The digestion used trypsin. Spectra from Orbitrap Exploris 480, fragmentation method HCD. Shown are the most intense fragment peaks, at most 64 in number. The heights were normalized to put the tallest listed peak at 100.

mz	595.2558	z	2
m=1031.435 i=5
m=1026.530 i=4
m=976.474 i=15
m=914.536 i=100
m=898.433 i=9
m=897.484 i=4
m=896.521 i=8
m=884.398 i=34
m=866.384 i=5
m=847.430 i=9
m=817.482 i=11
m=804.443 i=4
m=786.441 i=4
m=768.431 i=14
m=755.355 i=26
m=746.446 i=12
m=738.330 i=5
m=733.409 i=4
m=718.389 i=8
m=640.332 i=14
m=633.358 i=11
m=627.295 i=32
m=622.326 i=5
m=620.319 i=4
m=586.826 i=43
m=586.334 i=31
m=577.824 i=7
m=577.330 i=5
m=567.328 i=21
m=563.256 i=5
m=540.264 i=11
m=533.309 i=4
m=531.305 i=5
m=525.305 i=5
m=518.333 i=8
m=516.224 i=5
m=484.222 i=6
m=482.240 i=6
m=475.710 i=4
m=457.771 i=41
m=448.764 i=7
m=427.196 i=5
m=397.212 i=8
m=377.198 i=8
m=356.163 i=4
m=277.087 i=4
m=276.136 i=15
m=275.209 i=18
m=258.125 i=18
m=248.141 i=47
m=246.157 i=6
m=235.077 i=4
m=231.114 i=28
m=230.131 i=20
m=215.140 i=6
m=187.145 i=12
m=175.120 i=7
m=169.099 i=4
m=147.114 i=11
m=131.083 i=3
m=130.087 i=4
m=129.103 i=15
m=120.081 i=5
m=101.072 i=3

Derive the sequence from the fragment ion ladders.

Taking the precursor at m/z 595.2558 with its charge of 2+, we get a neutral mass of 1188.497 Da.

y ladder from the C-terminus, baseline water + proton = 19.018:
y1 175.120: +156.102 = R
y2 246.157: +71.037 = A
y3 377.198: +131.041 = M
y4 540.264: +163.066 = Y
y5 627.295: +87.031 = S
y6 755.355: +128.060 = Q
y7 884.398: +129.043 = E
y8 1031.435: +147.037 = M(+15.99)
Gap between the last y ion and the whole peptide (MH+): 158.07 = maybe A + S, or G + T; order not shown

That gives <158.07>M[+15.9949]EQSYMAR; these steps do not settle the rest.

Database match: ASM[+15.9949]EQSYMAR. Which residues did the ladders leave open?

- AS: calculated 158.069, observed 158.07
Its calculated mass is 1188.490 Da, and the precursor gives 1188.497.

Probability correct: 0.99
Ion assignments:
- immonium Q, 101.072
- a2+, 131.083
- y1+, 175.120
- y2+, 246.157
- y3+, 377.198
- y8-CH4SO++, 484.222
- y8++, 516.224
- y4+, 540.264
- prec-CH4SO++, 563.256
- y5+, 627.295
- y6-NH3+, 738.330
- y6+, 755.355
- y7-H2O+, 866.384
- y7+, 884.398
- y8+, 1031.435
Further peaks fit a co-eluting peptide: QFPALDKDKK, charge 2, m/z 595.34; its peaks: y1+ 147.114, y2+ 275.209, b2+ 276.136, y4+ 518.333, y5+ 633.358, y6+ 746.446, y7+ 817.482, y8+ 914.536